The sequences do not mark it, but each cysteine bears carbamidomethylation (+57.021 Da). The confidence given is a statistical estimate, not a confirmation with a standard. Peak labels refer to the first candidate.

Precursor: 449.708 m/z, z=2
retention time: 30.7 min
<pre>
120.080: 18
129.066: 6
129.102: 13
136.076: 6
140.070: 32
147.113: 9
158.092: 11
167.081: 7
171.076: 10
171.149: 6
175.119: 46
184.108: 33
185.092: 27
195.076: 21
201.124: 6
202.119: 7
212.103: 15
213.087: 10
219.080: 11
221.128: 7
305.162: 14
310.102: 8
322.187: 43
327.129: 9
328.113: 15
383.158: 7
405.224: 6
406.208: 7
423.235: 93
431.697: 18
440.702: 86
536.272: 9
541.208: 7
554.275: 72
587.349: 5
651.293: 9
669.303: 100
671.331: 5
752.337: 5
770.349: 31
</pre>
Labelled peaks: Imm-F at 120.08; y1-NH3 at 158.09; y1 at 175.12; a2 at 202.12; b2-H2O at 212.10; b2-NH3 at 213.09; y2-NH3 at 305.16; y2 at 322.19; b3-H2O at 327.13; b3-NH3 at 328.11; y3-H2O at 405.22; y3-NH3 at 406.21; y3 at 423.24; precursor-H2O++ at 440.70; y4 at 554.28; y5-H2O at 651.29; y5 at 669.30; y6-H2O at 752.34; y6 at 770.35
Likeliest peptide: QTDMTFR
Posterior probability: 99%
Elemental formula: C37H59N11O13S; Share of listed intensity explained: 70%; Backbone bonds with an ion: 6 of 6; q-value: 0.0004; Measured neutral mass: 897.401 Da; Termini: one end was not made by the enzyme; Residues the ladder does not order: none

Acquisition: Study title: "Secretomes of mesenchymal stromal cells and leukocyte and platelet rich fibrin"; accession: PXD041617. Species: Homo sapiens. Sample conditions: material: L-PRF conditioned medium; extract: conditioned medium, 3 kDa ultrafiltration. Enzymatic digestion was performed using trypsin. Instrument: LTQ Orbitrap Elite; fragmentation: HCD.